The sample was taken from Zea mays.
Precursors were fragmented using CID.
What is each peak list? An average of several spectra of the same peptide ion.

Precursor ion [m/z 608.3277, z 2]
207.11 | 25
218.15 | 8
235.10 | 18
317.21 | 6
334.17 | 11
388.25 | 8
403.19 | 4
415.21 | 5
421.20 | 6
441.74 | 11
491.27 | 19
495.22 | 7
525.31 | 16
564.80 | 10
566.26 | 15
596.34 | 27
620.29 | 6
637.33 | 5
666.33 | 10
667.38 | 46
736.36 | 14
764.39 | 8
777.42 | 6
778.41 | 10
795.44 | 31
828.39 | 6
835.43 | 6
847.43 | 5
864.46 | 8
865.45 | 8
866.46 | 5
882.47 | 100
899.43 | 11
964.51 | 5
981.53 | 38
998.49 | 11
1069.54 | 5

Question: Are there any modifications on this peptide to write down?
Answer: No modifications to list.

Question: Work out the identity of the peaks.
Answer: 218.15 = y2 +AK, 317.21 = y3 +V, 388.25 = y4 +A, 525.31 = y5 +H, 596.34 = y6 +A, 667.38 = y7 +A, 795.44 = y8 +Q, 882.47 = y9 +S, 441.74 = y9^2, 981.53 = y10 +V, 491.27 = y10^2, 564.80 = y11^2 +F, 235.10 = b2 +SF, 334.17 = b3 +V, 421.20 = b4 +S, 620.29 = b6 +QA, 828.39 = b8 +AH, 899.43 = b9 +A, 998.49 = b10 +V, 1069.54 = b11 +A, 778.41 = y8-17, 864.46 = y9-18, 865.45 = y9-17, 964.51 = y10-17, 403.19 = b4-18, 207.11 = a2, 866.46 = y9-17 isotope

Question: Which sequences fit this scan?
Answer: SFVSQAAHAVAK [0.99]

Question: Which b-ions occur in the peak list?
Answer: b2, b3, b4, b6, b8, b9, b10 and b11.